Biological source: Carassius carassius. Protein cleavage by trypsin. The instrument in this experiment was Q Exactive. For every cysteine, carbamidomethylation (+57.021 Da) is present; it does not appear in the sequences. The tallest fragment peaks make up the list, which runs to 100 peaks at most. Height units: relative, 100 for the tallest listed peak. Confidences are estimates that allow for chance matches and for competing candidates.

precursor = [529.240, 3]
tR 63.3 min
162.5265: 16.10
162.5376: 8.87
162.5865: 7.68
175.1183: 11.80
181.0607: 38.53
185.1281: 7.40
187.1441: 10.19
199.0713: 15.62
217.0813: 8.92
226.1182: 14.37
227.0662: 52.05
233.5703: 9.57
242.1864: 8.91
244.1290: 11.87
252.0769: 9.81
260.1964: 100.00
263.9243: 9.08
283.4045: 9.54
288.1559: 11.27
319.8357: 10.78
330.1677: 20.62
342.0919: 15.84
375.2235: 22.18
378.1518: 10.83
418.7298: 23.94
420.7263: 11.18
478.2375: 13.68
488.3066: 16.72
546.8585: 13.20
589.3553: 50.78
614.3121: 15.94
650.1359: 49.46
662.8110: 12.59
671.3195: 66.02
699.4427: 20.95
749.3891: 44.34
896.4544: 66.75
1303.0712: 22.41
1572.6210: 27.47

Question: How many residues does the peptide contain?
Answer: 13 residues.

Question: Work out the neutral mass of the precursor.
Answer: 1584.698 Da, from (m/z − 1.00728) × 3.

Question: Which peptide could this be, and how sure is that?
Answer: EDDSDKFCTLDLK
Conf.: 99%

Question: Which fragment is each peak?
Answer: 217.0813: a2 | 227.0662: b2-18 | 242.1864: y2-18 | 244.1290: int(DK) | 260.1964: y2 | 330.1677: int(TLD) | 342.0919: b3-18 | 375.2235: y3 | 488.3066: y4 | 589.3553: y5 | 662.8110: y11-17^2 | 671.3195: y11^2 | 749.3891: y6 | 896.4544: y7